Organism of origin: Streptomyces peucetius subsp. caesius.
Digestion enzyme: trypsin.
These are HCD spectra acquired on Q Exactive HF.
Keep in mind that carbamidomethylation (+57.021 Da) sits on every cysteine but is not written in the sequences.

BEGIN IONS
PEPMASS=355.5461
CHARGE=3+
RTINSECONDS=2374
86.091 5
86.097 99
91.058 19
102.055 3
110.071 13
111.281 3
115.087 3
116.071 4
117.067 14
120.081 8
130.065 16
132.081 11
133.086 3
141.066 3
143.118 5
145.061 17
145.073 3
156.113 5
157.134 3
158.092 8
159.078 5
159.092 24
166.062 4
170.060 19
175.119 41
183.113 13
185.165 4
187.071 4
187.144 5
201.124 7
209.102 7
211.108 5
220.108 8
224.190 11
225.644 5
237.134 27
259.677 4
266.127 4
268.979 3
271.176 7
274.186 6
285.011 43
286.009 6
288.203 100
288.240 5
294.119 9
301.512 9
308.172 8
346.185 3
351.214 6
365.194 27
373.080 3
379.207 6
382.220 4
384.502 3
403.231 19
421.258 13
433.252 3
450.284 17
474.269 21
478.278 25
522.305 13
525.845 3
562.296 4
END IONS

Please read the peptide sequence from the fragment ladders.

In neutral form, the 3+ precursor at m/z 355.5461 has a mass of 1063.616 Da.

y series from the C-terminal end, starting value H2O + H+ (19.018):
y1 175.119: +156.101 = R
y2 288.203: +113.084 = L/I
y3 403.231: +115.028 = D
y4 474.269: +71.038 = A
End of the y ladder to MH+: 590.35 = unidentified residues

b series, N-terminal residue first, counted from a proton (1.007):
b2 237.134: +236.127 = a mass that would fit H + V
b3 308.172: +71.038 = A
b4 365.194: +57.022 = G
b5 478.278: +113.084 = L/I

b 478.278 plus y 474.269 differs from the neutral mass plus two protons by 113.08 = L/I

Reading, N- to C-terminus: <236.127>AGLLADLR (unresolved stretches are given as masses). Leu and Ile weigh the same, so both are written L.

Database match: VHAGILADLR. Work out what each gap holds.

VH accounts for the 236.127 gap (calc. 236.127).
Calculated mass 1063.614 Da; observed 1063.616 Da.

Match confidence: firm
Annotated peaks:
- 288.203: y2
- 86.097: imm(L/I)
- 175.119: y1
- 237.134: b2
- 365.194: b4
- 478.278: b5
- 474.269: y4
- 403.231: y3
- 450.284: a5
- 110.071: imm(H)
- 308.172: b3
- 158.092: y1-NH3
- 271.176: y2-NH3
- 209.102: int HA
- 379.207: int HAGI
- 159.078: int AD-CO
- 187.071: int AD
- 266.127: int HAG